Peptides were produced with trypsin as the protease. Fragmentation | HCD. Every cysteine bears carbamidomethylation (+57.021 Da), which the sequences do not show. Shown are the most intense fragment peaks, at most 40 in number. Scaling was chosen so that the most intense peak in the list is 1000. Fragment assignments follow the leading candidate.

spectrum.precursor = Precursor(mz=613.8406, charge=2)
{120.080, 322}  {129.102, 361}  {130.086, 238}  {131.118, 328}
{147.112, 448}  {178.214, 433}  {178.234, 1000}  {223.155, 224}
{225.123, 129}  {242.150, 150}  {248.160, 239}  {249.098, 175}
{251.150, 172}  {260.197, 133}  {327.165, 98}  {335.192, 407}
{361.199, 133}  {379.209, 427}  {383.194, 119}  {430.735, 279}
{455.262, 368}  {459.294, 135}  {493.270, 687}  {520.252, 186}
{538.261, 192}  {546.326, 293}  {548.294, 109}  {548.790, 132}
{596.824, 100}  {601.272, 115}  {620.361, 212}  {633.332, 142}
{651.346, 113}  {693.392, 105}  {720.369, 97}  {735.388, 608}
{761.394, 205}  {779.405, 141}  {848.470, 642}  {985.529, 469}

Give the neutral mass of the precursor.
1225.667 Da, i.e. (m/z − 1.00728) × 2.

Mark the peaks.
147.112 [y1 +K], 248.160 [y2 +T], 335.192 [y3 +S], 620.361 [y6 +ATI], 735.388 [y7 +D], 848.470 [y8 +L], 985.529 [y9 +H], 493.270 [y9^2+], 242.150 [b2 +LQ], 379.209 [b3 +H], 779.405 [b7], 129.102 [y1-18], 130.086 [y1-17], 548.294 [y10-18^2+], 548.790 [y10-17^2+], 225.123 [b2-17], 361.199 [b3-18], 761.394 [b7-18], 223.155 [int. HL-28], 251.150 [int. HL]

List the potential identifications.
- LQHLDATISTK	99%

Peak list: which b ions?
b2, b3 and b7.

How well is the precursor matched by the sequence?
The calculated value is m/z 613.8406, and the resulting error is 0.0 ppm.